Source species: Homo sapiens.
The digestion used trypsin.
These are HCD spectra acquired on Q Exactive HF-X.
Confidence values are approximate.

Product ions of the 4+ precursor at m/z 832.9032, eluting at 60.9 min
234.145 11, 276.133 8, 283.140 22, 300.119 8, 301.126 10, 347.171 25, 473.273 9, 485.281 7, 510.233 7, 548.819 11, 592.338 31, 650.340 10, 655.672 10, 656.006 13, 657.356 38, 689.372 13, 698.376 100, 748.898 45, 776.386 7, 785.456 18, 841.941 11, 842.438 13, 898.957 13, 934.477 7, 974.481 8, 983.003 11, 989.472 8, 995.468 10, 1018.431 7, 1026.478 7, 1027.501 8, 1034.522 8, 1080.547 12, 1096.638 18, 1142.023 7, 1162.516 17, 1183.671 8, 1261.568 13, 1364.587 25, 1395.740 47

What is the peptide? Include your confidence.
AFQYVETHGEVCPANWTPDSPTIKPSPAASK, probability 99%

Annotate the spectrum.
y(2) = 234.15; int FQ = 276.13; int PAN = 283.14; int PDS = 300.12; int NW = 301.13; b(3) = 347.17; y(5) = 473.27; b(4) = 510.23; y(11)^2 = 548.82; y(12)^2 = 592.34; y(19)^3 = 655.67; y(19)^3 iso1 = 656.01; y(7) = 657.36; y(14)-H2O^2 = 689.37; y(14)^2 = 698.38; y(15)^2 = 748.90; y(8) = 785.46; y(16)^2 = 841.94; y(16)^2 iso1 = 842.44; y(17)^2 = 898.96; y(18)^2 = 934.48; y(19)-NH3^2 = 974.48; y(19)^2 = 983.00; y(20)^2 = 1034.52; y(11) = 1096.64; b(10) = 1162.52; y(12) = 1183.67; b(11) = 1261.57; b(12) = 1364.59; y(14) = 1395.74